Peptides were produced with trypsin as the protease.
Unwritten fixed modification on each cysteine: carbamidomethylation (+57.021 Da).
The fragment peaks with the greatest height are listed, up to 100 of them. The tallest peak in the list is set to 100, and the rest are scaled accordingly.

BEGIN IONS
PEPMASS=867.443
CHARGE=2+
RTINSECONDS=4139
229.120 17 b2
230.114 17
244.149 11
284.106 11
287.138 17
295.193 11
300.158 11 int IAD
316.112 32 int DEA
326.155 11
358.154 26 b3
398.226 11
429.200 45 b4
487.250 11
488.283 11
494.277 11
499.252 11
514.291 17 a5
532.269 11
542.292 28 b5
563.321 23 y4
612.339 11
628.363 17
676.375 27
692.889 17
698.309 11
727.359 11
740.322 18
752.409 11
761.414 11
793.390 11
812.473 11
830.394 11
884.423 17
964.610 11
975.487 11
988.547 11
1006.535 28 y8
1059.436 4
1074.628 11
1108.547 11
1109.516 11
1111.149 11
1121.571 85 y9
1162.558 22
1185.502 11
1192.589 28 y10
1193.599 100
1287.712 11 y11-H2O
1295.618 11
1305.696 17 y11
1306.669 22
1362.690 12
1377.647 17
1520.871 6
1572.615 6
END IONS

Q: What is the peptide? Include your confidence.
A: IDEAIADQMALFLQR - very strong

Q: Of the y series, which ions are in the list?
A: y4, y8, y9, y10 and y11.